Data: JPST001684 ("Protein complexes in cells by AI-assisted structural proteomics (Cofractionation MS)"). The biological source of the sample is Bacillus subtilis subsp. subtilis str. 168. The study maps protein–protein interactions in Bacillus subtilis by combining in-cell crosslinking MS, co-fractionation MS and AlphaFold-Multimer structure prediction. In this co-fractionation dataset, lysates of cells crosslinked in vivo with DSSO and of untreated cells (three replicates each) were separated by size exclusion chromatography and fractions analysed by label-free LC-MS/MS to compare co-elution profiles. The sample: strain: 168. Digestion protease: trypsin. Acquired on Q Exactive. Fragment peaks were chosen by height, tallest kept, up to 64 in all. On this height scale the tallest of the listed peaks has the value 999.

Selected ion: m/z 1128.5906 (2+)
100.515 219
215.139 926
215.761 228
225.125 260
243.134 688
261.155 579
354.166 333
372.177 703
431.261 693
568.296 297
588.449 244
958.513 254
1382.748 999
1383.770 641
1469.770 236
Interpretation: ELEITNSSPTNIEVNALGINK (0.90)
Modifications: none
Chemical formula: C96H162N26O36
Precursor mass error: +0.9 ppm
Intensity explained: 78%
Backbone bonds with an ion: 6 of 20
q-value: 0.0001
Observed mass: 2255.167 Da
Interpreted peaks: [(215.139, "a2"), (225.125, "b2-H2O"), (243.134, "b2"), (261.155, "y2"), (354.166, "b3-H2O"), (372.177, "b3"), (431.261, "y4"), (568.296, "b5-H2O"), (1382.748, "y13"), (1469.770, "y14")]